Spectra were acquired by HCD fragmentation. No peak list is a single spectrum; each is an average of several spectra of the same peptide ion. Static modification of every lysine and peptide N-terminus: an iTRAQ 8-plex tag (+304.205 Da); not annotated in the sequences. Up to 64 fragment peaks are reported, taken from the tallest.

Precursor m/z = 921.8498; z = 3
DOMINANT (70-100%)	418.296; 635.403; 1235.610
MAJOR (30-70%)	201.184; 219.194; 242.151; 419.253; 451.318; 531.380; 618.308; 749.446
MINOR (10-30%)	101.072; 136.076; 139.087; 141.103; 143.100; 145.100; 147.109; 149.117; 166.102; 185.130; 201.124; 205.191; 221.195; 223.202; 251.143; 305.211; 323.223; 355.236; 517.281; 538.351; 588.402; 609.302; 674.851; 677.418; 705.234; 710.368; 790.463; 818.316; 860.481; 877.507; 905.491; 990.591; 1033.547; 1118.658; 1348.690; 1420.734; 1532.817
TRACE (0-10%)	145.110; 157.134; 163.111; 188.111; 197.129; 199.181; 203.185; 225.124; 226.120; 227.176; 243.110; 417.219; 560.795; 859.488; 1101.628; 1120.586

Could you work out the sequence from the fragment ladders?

The precursor ion (m/z 921.8498, charge 3+) has a neutral mass of 2762.528 Da.

From the C-terminus, the y series, with water plus one proton (19.018) as its origin:
y1 451.318: +432.300 = K(+304.21)
y2 538.351: +87.033 = S
y3 635.403: +97.052 = P
y4 749.446: +114.043 = N
y5 877.507: +128.061 = Q
y6 990.591: +113.084 = L/I
y7 1118.658: +128.067 = Q
Last y -> MH+ (whole peptide): 1644.88 = a gap, not read here

b-ion series, N-terminus onward, starting at 1.007 (a proton):
b1 418.296: +417.289 = L/I with the terminal +304.21
b2 531.380: +113.084 = L/I
b3 588.402: +57.022 = G
b5 790.463: +202.061 = a gap, perhaps A + M, or C + V, or D + S
b6 905.491: +115.028 = D
b7 1033.547: +128.056 = Q
b8 1120.586: +87.039 = S
b9 1235.610: +115.024 = D
b10 1348.690: +113.080 = L/I
b12 1532.817: +184.127 = a gap, perhaps A + L/I

Between the cleavages of b 1532.817 and y 1118.658, by the precursor mass: 113.07 = L/I

From these steps alone: LLG<gap 202.061>DQSDL<gap 184.127>LQLQNPSK. Leu and Ile weigh the same, so both are written L.

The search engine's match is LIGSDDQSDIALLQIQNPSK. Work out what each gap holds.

202.061 = SD (calculated 202.059)
184.127 = AL (calculated 184.121)
Peptide mass: 2762.528 Da (calculated).

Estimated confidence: 0.99
Interpreted peaks: Q immonium (101.072), int(IA-CO) (157.134), int(IA) (185.130), int(LL-CO) (199.181), int(LL) (227.176), int(LQ) (242.151), int(QN) (243.110), intact tag (305.211), int(LLQ) (355.236), b1 (418.296), y1 (451.318), b2 (531.380), y2 (538.351), b3 (588.402), y3 (635.403), y4 (749.446), b5 (790.463), y5-H2O (859.488), y5-NH3 (860.481), y5 (877.507), b6 (905.491), y6 (990.591), b7 (1033.547), y7-NH3 (1101.628), y7 (1118.658), b8 (1120.586), b9 (1235.610), b10 (1348.690), b12 (1532.817)